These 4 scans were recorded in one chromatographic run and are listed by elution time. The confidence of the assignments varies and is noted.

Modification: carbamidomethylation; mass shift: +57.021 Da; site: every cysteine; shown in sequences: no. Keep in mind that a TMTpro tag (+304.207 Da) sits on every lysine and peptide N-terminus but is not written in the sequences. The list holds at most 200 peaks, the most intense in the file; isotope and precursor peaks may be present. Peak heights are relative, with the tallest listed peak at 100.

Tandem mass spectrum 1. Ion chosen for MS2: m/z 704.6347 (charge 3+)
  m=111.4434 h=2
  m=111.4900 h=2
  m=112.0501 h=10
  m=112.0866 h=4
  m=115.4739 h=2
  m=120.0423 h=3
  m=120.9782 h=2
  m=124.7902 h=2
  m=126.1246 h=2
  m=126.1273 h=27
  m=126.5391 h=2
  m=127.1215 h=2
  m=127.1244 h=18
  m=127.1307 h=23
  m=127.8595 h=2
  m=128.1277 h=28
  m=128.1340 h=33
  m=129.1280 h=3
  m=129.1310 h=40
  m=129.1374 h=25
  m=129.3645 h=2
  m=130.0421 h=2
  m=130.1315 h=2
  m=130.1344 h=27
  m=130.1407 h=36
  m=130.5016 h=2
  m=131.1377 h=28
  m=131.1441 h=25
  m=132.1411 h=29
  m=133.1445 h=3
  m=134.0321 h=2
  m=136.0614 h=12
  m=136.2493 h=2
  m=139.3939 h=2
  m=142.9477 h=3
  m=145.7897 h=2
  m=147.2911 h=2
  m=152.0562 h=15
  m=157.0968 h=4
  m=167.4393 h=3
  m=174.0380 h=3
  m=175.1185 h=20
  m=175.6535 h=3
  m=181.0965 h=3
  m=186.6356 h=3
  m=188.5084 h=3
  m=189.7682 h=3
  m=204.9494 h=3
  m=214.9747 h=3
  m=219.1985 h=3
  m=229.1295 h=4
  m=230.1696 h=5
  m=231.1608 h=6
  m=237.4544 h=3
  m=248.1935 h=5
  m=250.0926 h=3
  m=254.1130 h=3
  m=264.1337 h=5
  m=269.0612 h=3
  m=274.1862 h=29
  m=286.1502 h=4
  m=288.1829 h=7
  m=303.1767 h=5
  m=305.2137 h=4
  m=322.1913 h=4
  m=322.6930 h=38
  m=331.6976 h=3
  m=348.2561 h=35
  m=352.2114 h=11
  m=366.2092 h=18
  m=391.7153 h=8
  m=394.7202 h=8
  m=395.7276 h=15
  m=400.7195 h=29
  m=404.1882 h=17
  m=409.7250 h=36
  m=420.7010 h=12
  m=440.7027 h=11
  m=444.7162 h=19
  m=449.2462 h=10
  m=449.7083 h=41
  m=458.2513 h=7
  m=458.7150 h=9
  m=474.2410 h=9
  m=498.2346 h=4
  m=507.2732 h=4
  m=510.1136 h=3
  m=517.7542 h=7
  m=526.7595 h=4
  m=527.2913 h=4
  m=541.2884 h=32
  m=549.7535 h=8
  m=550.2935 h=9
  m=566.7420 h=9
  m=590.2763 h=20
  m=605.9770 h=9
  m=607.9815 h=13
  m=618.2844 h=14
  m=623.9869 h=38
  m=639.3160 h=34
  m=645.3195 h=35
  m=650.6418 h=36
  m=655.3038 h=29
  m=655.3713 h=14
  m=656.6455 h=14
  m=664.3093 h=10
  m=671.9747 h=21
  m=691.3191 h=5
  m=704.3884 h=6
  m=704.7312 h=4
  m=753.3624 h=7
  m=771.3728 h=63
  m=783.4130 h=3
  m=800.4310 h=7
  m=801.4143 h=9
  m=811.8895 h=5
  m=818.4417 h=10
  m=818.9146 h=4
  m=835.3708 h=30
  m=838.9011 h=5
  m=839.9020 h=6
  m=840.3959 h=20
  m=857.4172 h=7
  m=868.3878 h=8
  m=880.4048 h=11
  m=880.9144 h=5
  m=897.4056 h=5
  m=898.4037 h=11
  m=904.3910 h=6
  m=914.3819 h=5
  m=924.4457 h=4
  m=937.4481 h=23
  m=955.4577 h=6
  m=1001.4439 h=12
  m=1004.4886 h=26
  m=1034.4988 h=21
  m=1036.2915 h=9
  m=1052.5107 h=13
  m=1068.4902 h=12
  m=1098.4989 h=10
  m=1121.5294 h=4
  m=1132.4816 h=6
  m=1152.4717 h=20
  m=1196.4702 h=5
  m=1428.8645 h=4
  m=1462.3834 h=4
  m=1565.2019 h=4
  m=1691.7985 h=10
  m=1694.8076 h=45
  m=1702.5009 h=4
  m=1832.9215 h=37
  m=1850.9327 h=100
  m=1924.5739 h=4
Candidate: RNS(+79.97)SSPPS(+79.97)PSSM(+15.99)NQR, probability 0.95
Share of listed intensity explained: 40%
Bond coverage: 6 of 14
Taxon: Mus musculus
Stretches of unproven order: S3-S5, P6-S8, P9-N13
Ion assignments: 771.3728 = y7-CH4SO; 449.7083 = b5-H2O++; 129.1310 = reporter ion; 322.6930 = b3-H3PO4++; 130.1407 = reporter ion; 409.7250 = b5-H3PO4++; 128.1340 = reporter ion; 835.3708 = y7; 132.1411 = reporter ion; 128.1277 = reporter ion; 131.1377 = reporter ion; 130.1344 = reporter ion; 126.1273 = reporter ion; 131.1441 = reporter ion; 129.1374 = reporter ion; 127.1307 = reporter ion; 671.9747 = prec-H3PO4+++; 175.1185 = y1; 590.2763 = b8-H3PO4++; 366.2092 = b4-H3PO4++; 127.1244 = reporter ion; 1001.4439 = y9-H3PO4; 898.4037 = b5-H2O; 1098.4989 = y10-H3PO4; 818.4417 = b5-H3PO4; 458.7150 = b5++; 549.7535 = y10-H3PO4++; 458.2513 = b6-H3PO4++; 288.1829 = b2++; 231.1608 = b1++; 904.3910 = y8-H3PO4; 1132.4816 = y10-CH4SO; 1196.4702 = y10; 303.1767 = y2; 305.2137 = whole tag; 286.1502 = y2-NH3; 112.0866 = immonium R-NH3; 498.2346 = b6-H2O++; 133.1445 = reporter ion; 129.1280 = reporter ion; 130.1315 = reporter ion; 126.1246 = reporter ion; 127.1215 = reporter ion

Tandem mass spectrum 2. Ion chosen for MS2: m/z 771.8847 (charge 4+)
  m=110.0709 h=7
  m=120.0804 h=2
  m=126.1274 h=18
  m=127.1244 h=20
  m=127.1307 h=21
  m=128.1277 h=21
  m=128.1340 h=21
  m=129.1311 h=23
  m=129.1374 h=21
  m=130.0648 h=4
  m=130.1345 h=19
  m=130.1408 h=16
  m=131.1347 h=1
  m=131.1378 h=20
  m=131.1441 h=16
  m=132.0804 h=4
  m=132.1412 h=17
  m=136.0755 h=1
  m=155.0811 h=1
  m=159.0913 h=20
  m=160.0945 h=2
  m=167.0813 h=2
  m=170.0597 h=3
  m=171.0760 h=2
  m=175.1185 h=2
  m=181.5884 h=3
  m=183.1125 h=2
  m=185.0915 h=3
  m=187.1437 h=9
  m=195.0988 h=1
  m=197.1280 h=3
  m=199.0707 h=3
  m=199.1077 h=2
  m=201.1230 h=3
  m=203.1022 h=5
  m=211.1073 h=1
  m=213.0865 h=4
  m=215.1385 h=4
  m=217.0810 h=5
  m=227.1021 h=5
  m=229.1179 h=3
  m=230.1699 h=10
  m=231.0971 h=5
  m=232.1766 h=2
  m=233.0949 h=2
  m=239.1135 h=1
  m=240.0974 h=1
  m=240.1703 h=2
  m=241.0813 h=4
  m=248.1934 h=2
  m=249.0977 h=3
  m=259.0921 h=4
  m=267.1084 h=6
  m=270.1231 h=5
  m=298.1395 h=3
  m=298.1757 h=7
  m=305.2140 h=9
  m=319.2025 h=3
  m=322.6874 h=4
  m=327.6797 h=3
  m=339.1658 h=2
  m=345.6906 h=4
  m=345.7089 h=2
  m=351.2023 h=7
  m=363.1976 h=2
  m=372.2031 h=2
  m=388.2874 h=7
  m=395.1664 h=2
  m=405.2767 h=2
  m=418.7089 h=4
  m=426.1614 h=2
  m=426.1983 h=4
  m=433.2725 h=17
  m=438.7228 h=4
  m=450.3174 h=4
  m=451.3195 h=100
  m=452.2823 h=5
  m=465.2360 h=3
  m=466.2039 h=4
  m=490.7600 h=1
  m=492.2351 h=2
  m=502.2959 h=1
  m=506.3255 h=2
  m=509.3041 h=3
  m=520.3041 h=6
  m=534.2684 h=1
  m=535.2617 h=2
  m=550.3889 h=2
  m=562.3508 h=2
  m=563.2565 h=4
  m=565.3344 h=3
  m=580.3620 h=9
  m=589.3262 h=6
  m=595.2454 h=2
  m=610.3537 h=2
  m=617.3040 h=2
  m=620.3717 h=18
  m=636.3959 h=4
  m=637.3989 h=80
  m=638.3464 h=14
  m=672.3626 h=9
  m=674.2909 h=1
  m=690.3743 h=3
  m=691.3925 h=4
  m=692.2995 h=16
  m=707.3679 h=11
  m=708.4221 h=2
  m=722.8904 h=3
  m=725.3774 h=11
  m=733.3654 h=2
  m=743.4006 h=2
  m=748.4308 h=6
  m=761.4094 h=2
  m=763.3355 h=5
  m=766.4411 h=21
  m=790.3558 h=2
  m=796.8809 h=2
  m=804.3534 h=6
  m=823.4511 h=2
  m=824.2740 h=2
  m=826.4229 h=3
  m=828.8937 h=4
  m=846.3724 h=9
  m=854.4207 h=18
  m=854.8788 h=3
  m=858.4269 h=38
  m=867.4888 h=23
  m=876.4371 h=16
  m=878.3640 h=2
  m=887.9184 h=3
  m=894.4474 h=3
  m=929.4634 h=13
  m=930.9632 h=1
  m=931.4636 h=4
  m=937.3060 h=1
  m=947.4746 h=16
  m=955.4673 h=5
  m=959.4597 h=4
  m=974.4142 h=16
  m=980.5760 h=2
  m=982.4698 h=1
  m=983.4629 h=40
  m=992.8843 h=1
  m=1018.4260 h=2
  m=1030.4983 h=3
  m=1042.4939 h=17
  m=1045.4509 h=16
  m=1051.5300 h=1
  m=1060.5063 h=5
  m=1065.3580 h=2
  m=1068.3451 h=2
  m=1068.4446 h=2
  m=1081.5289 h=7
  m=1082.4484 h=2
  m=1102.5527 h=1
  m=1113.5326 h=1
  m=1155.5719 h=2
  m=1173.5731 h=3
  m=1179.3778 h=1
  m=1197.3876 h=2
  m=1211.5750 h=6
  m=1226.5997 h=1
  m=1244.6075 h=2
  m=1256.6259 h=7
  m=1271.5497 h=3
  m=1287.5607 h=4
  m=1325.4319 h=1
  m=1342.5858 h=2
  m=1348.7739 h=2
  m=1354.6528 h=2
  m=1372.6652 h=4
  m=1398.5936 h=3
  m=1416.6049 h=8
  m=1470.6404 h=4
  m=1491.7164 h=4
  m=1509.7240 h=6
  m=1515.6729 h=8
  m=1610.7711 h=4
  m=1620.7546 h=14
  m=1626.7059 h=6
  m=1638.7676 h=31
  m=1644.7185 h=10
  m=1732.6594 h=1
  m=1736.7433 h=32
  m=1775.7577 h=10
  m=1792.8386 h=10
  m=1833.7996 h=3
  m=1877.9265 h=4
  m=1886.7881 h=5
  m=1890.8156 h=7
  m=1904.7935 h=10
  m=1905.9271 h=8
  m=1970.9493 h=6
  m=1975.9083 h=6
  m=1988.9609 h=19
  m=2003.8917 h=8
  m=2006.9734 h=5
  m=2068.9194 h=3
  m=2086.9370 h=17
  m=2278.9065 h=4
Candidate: QSS(+79.97)TADAPEAQHEPGITITEWK, probability 0.80 or QSST(+79.97)ADAPEAQHEPGITITEWK, probability 0.15
The fragments leave the site open.
Taxon: Mus musculus
Ion assignments (first sequence): 451.3195 = y1; 637.3989 = y2; 1736.7433 = b13; 1638.7676 = b13-H3PO4; 867.4888 = y4; 129.1311 = reporter ion; 128.1340 = reporter ion; 127.1307 = reporter ion; 766.4411 = y3; 128.1277 = reporter ion; 129.1374 = reporter ion; 159.0913 = immonium W; 131.1378 = reporter ion; 127.1244 = reporter ion; 130.1345 = reporter ion; 126.1274 = reporter ion; 620.3717 = y2-NH3; 132.1412 = reporter ion; 2086.9370 = b17-H2O; 433.2725 = b1; 692.2995 = internal PEAQHE; 130.1408 = reporter ion; 974.4142 = b6; 947.4746 = b7-H3PO4; 1045.4509 = b7; 131.1441 = reporter ion; 876.4371 = b6-H3PO4; 1792.8386 = b15-H3PO4; 305.2140 = whole tag; 187.1437 = internal IT-CO; 1905.9271 = b16-H3PO4; 2003.8917 = b16; 1890.8156 = b15; 110.0709 = immonium H; 589.3262 = b3-H3PO4; 1509.7240 = b12-H3PO4; 1975.9083 = a16; 267.1084 = internal HE; 804.3534 = b12++; 748.4308 = y3-H2O; 520.3041 = b2; 231.0971 = internal TE; 2006.9734 = b17-H3PO4; 227.1021 = internal PE; 203.1022 = internal TE-CO; 1372.6652 = b11-H3PO4; 466.2039 = internal EAQH; 215.1385 = internal IT; 426.1983 = internal PEAQ; 1470.6404 = b11; 213.0865 = internal TE-H2O; 563.2565 = internal PEAQH; 197.1280 = internal IT-H2O; 249.0977 = internal HE-H2O; 690.3743 = b4-H3PO4; 1271.5497 = b9; 298.1395 = internal APE; 319.2025 = y2++; 1173.5731 = b9-H3PO4; 1833.7996 = b14; 1244.6075 = b10-H3PO4; 1348.7739 = y9; 761.4094 = b5-H3PO4; 980.5760 = y5; 395.1664 = internal QHE; 199.1077 = internal PE-CO; 405.2767 = a1; 1342.5858 = b10; 160.0945 = immonium W iso1; 155.0811 = internal PG; 131.1347 = reporter ion; 239.1135 = internal HE-CO; 502.2959 = b2-H2O

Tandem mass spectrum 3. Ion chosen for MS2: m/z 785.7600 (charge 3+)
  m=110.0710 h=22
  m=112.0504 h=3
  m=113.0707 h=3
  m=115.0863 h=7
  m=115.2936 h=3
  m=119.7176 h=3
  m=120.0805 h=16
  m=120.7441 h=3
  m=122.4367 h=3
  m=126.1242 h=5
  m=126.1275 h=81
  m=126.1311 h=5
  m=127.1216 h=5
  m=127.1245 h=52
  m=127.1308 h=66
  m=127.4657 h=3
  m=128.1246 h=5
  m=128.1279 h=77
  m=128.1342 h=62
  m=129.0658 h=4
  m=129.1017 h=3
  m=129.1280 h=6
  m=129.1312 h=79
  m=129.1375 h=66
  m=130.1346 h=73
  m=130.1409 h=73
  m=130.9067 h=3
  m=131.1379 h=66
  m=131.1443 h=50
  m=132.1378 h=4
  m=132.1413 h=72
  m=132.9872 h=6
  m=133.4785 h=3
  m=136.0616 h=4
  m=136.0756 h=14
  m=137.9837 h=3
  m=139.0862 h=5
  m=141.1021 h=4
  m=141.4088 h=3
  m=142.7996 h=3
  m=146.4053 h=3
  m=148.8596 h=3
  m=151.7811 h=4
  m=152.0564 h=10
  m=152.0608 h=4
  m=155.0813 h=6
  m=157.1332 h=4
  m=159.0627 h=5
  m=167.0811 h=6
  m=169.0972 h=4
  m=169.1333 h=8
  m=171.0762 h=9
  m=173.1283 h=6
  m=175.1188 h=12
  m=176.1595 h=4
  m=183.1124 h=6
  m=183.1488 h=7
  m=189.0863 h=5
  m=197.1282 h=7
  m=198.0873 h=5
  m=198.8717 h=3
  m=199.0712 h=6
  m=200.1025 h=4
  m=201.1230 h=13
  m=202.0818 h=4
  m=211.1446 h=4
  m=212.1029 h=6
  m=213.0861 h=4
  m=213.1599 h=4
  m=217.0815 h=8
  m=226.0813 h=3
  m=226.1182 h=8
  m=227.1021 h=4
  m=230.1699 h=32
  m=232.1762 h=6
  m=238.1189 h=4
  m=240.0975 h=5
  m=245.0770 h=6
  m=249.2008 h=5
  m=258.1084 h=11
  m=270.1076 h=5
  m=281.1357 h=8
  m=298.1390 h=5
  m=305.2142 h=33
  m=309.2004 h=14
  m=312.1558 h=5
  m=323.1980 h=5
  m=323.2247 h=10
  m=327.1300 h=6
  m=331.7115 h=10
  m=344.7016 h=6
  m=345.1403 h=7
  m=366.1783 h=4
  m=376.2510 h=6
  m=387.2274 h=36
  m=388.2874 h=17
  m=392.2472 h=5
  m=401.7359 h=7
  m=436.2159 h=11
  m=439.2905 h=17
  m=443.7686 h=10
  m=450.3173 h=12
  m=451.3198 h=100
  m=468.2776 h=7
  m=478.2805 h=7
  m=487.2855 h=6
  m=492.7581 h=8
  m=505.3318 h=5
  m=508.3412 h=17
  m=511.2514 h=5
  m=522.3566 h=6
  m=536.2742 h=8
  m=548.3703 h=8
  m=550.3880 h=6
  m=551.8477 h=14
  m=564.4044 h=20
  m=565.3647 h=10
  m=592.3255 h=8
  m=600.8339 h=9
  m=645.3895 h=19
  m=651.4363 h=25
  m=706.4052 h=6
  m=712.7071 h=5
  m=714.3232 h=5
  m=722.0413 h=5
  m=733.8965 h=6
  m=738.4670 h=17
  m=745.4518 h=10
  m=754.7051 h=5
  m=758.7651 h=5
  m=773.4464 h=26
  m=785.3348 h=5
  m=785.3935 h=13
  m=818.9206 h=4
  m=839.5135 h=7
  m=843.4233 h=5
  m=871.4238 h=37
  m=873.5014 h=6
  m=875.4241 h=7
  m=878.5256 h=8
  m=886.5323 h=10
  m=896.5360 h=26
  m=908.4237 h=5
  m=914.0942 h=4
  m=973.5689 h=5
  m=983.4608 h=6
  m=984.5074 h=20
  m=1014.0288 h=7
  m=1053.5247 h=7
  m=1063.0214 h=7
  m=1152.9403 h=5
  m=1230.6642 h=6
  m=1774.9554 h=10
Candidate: TGS(+79.97)LQLSSTSIGTSSLK, probability 0.80 or T(+79.97)GSLQLSSTSIGTSSLK, probability 0.20
The fragments leave the site open.
Taxon: Mus musculus
Ion assignments (first sequence): 451.3198 = y1; 126.1275 = reporter ion; 129.1312 = reporter ion; 128.1279 = reporter ion; 130.1346 = reporter ion; 130.1409 = reporter ion; 132.1413 = reporter ion; 131.1379 = reporter ion; 129.1375 = reporter ion; 127.1308 = reporter ion; 128.1342 = reporter ion; 127.1245 = reporter ion; 131.1443 = reporter ion; 871.4238 = b5; 305.2142 = whole tag; 773.4464 = b5-H3PO4; 896.5360 = y6; 651.4363 = y3; 984.5074 = b6; 564.4044 = y2; 645.3895 = b4-H3PO4; 738.4670 = y4; 886.5323 = b6-H3PO4; 878.5256 = y6-H2O; 839.5135 = y5; 1053.5247 = b7-H2O; 129.1280 = reporter ion; 128.1246 = reporter ion; 126.1311 = reporter ion; 843.4233 = a5; 127.1216 = reporter ion; 973.5689 = b7-H3PO4; 126.1242 = reporter ion; 132.1378 = reporter ion

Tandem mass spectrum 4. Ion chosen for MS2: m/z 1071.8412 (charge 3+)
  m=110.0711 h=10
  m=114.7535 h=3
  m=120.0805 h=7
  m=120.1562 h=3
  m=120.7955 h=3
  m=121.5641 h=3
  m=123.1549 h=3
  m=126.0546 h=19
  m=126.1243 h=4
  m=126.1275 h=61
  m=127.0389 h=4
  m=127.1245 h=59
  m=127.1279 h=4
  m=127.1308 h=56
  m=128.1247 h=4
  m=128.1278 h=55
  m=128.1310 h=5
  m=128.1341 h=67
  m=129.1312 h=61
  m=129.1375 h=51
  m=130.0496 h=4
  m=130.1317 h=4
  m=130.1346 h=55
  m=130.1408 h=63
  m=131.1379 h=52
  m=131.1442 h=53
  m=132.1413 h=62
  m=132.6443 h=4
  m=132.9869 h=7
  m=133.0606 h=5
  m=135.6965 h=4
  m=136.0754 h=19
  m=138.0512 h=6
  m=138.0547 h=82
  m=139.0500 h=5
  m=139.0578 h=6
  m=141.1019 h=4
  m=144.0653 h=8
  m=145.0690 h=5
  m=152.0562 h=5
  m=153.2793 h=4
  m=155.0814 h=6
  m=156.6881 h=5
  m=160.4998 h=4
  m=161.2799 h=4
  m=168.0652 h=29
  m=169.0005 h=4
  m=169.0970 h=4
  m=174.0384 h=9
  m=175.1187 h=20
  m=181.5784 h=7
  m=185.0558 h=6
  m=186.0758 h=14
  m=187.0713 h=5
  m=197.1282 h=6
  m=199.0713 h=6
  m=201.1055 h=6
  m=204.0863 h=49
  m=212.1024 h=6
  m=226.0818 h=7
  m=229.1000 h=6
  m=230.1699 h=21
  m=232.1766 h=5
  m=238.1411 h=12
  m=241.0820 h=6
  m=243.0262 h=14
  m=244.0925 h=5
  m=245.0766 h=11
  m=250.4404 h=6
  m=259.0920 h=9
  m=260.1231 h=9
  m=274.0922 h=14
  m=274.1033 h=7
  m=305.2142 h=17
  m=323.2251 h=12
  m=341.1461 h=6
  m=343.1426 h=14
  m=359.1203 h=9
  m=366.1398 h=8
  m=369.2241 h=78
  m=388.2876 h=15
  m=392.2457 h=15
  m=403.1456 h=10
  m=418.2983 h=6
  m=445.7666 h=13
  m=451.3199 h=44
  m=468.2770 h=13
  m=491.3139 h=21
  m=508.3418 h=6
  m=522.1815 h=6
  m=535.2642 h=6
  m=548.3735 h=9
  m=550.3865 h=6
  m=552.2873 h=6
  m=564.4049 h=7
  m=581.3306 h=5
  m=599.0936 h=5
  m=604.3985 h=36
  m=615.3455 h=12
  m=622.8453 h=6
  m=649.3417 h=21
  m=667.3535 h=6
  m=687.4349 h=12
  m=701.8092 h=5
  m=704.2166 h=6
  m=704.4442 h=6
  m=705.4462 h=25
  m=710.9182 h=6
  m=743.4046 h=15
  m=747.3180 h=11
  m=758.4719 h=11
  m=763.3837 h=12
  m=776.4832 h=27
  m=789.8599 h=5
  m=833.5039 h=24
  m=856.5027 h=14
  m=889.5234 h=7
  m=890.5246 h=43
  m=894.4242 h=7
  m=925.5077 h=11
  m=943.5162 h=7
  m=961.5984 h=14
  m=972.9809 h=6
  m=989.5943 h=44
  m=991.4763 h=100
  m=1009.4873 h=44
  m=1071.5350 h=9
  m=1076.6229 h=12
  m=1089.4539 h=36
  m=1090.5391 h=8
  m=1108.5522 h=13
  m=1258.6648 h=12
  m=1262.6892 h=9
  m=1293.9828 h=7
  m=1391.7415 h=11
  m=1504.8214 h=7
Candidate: SVLTAGGVSGEELDENYVPMNPNS(+79.97)PPR, probability 0.99
Share of listed intensity explained: 65%
Bond coverage: 16 of 26
Taxon: Mus musculus
Stretches of unproven order: G10-E11, D14-V18, P19-N21, P22-S24
Ion assignments: 991.4763 = y9-H3PO4; 369.2241 = y3; 128.1341 = reporter ion; 130.1408 = reporter ion; 132.1413 = reporter ion; 129.1312 = reporter ion; 126.1275 = reporter ion; 127.1245 = reporter ion; 127.1308 = reporter ion; 128.1278 = reporter ion; 130.1346 = reporter ion; 131.1442 = reporter ion; 131.1379 = reporter ion; 129.1375 = reporter ion; 989.5943 = b8; 890.5246 = b7; 604.3985 = b3; 1089.4539 = y9; 776.4832 = b5; 705.4462 = b4; 833.5039 = b6; 649.3417 = y6-H3PO4; 491.3139 = b2; 175.1187 = y1; 136.0754 = immonium Y; 305.2142 = whole tag; 392.2457 = b1; 343.1426 = internal PMN; 961.5984 = a8; 1076.6229 = b9; 763.3837 = y7-H3PO4; 687.4349 = b4-H2O; 747.3180 = y6; 758.4719 = b5-H2O; 245.0766 = internal DE; 1391.7415 = b12; 403.1456 = internal SGEE; 359.1203 = internal DEN; 259.0920 = internal EE; 1262.6892 = b11; 1090.5391 = y10-H3PO4; 1504.8214 = b13; 274.1033 = internal SGE; 226.0818 = internal EN-H2O; 894.4242 = y8-H3PO4; 522.1815 = internal DENY; 212.1024 = internal NP; 197.1282 = internal VP; 552.2873 = y5-H3PO4; 201.1055 = internal PM-CO; 241.0820 = internal EE-H2O; 229.1000 = internal PM; 244.0925 = internal EN; 128.1310 = reporter ion; 187.0713 = internal GE; 126.1243 = reporter ion; 128.1247 = reporter ion; 130.1317 = reporter ion; 127.1279 = reporter ion

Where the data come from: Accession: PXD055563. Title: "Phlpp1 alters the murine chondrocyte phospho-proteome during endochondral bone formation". This one is from Mus musculus. Digested with trypsin. Analysis was carried out on Orbitrap Fusion Lumos.